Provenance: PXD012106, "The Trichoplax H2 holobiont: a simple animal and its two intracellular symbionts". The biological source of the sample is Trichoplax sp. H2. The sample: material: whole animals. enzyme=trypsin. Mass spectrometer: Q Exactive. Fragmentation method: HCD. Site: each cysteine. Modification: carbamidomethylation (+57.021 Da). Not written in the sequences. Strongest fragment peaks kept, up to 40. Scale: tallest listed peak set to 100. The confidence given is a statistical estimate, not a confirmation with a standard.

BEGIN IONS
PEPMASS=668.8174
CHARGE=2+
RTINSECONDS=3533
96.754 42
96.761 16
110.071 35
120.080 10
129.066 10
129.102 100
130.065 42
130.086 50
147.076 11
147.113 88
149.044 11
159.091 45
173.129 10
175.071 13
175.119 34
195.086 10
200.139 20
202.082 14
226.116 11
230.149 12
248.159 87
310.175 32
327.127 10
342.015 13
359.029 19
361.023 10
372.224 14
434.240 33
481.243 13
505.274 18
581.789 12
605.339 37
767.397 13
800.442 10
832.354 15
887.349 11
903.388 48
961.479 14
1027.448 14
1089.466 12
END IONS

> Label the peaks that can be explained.
147.113 is y1 +K; 248.159 is y2 +T; 434.240 is y3 +W; 505.274 is y4 +A; 767.397 is y6 +YV; 961.479 is y8 +GH; 481.243 is y8^2; 581.789 is y10^2 +NS; 175.071 is b2 +SS; 832.354 is b8; 903.388 is b9 +A; 1089.466 is b10 +W; 129.102 is y1-H2O; 130.086 is y1-NH3; 230.149 is y2-H2O; 147.076 is a2; 195.086 is internal GH; 202.082 is internal SN; 110.071 is imm H; 159.091 is imm W

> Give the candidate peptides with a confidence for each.
SSNSGHYVAWTK
Assignment confidence: 99%
Also possible: -

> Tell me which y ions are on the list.
y1, y2, y3, y4, y6, y8 and y10.